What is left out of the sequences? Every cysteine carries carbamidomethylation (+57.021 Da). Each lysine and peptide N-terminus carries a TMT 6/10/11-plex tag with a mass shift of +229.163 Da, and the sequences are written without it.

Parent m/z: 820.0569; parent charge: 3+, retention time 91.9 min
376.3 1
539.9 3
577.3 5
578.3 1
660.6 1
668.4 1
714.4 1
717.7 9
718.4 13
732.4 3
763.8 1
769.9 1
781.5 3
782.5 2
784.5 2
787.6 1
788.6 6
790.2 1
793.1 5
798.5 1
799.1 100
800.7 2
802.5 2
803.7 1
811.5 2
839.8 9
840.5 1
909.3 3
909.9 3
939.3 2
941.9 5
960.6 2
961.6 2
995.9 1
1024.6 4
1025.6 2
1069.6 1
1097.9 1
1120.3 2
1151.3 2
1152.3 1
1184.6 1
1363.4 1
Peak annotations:
b7++ 539.9
b3+ 577.3
b3+ M+1 578.3
b10++ 717.7
y6+ 781.5
b12++ 839.8
b14++ 939.3
y15++ 941.9
y8+ 1024.6
y8+ M+1 1025.6
Best hit: MTDTERDQIDQDAQIFM[+15.9949]R
Confidence in the match: fairly high
Monoisotopic mass: 2457.1467 Da | Precursor mass error: +0.9 ppm | Explained intensity: 20% | From protein: Syntaxin-18 (STX18, Q9P2W9) | Neutral mass: 2457.149 Da | Order taken from the database: M1-D3, T4-D7, Q8-D10, Q11-D12, A13-Q14, I15-R18

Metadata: Derived from Homo sapiens. The sample: run type: fraction series; strain: Jurkat; material: cells; health: T-cell acute lymphoblastic leukemia cell line; time: 4 hours; tmt channels: vehicle (DMSO) x3, ALV1 1 µM, ALV2 1 µM; fraction: 22. The proteins underwent trypsin digestion. The measurements used Orbitrap Fusion Lumos as the mass spectrometer and CID for fragmentation. The fragment scans are low resolution (about ±0.5 m/z).